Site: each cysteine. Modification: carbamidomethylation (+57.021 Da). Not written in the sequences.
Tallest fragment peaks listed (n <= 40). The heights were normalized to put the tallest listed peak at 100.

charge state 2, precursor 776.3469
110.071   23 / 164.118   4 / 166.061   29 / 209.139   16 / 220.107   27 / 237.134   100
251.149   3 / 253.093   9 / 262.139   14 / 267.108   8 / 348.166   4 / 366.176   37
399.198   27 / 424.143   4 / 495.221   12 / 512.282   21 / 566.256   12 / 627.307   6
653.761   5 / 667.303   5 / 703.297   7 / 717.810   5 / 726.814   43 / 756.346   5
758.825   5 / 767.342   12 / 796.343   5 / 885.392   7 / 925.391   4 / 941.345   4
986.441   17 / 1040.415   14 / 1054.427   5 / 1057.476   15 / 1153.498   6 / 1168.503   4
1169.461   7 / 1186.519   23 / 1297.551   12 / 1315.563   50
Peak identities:
m/z 262.14: y(2)
m/z 399.20: y(3)
m/z 512.28: y(4)
m/z 627.31: y(5)
m/z 756.35: y(6)
m/z 885.39: y(7)
m/z 986.44: y(8)
m/z 1057.48: y(9)
m/z 1186.52: y(10)
m/z 1315.56: y(11)
m/z 726.81: y(12)²⁺
m/z 237.13: b(2)
m/z 366.18: b(3)
m/z 495.22: b(4)
m/z 566.26: b(5)
m/z 667.30: b(6)
m/z 796.34: b(7)
m/z 925.39: b(8)
m/z 1040.42: b(9)
m/z 1153.50: b(10)
m/z 703.30: b(12)²⁺
m/z 1168.50: y(10)-H2O
m/z 1297.55: y(11)-H2O
m/z 717.81: y(12)-H2O²⁺
m/z 348.17: b(3)-H2O
m/z 209.14: a(2)
m/z 767.34: precursor-H2O²⁺
m/z 251.15: int(IH)
m/z 253.09: int(HD)
m/z 267.11: int(HE)
m/z 110.07: H immonium
Likeliest peptide: VHEEATEEDIHDK (99%)
Chemical formula: C64H98N18O27 | Explained intensity: 86% | Bonds covered: 12 of 12 | From protein: RNA-binding protein 8A (RBM8A, Q9Y5S9) | Position in protein: 80-92

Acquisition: The sample was prepared from Homo sapiens. Conditions of this sample: strain: K562; treatment: none (nuclear proteome); extract: nuclear extract, FASP digest; method: label-free, SAX fractionation; fraction: SAX pH 4. Acquired with HCD fragmentation.